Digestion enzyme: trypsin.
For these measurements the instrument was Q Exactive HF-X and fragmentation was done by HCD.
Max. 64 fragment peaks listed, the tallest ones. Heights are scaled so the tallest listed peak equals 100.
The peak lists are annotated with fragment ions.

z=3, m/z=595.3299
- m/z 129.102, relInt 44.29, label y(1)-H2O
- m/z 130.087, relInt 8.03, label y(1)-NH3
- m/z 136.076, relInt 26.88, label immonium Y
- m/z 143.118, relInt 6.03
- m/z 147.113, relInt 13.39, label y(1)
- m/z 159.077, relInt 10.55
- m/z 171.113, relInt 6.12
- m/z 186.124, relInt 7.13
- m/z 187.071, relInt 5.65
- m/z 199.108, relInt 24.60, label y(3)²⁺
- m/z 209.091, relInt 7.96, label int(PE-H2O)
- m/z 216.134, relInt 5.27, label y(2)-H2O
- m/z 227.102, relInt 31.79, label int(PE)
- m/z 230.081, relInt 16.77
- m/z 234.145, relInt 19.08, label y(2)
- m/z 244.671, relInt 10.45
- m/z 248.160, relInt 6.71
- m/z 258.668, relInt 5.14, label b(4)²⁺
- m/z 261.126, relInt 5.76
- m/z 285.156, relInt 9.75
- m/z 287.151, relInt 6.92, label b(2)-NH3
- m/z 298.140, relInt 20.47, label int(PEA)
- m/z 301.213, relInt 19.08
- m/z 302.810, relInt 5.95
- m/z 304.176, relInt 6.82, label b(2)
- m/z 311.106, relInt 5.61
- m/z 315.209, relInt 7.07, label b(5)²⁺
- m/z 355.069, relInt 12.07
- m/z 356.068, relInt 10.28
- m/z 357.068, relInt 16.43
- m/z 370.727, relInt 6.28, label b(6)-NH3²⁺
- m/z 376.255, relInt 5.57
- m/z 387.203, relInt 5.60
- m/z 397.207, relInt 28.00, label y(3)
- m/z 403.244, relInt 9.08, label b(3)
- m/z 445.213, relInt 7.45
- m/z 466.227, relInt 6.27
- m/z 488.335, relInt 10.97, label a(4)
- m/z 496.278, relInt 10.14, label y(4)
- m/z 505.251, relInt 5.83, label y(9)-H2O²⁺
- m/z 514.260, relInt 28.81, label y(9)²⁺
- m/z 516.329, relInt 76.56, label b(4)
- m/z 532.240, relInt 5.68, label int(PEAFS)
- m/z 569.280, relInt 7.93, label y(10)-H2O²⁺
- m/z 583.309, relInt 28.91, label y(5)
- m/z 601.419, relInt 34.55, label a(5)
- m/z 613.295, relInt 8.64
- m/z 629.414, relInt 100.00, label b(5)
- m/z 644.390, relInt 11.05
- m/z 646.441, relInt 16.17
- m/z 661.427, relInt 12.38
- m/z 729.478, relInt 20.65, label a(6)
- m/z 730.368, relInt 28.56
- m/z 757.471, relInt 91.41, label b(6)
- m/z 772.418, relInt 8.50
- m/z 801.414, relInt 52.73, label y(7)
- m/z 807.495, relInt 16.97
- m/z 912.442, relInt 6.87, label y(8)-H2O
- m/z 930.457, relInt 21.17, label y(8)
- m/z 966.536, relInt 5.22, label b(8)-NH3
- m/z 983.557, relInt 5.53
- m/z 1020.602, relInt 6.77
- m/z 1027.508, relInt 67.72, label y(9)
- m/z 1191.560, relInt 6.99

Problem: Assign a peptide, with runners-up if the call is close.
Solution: FRVLIQPEAFSVYSK
ID confidence: 99%

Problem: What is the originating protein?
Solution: Protein PML (Pml, Q60953), residues 646 to 660.

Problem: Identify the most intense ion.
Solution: m/z: 629.414 | Ion: b(5) | Description: the first 5 residues (FRVLI), charge 1+

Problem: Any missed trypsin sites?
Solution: missed=1; after R2.

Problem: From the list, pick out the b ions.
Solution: b2, b3, b4, b5 and b6.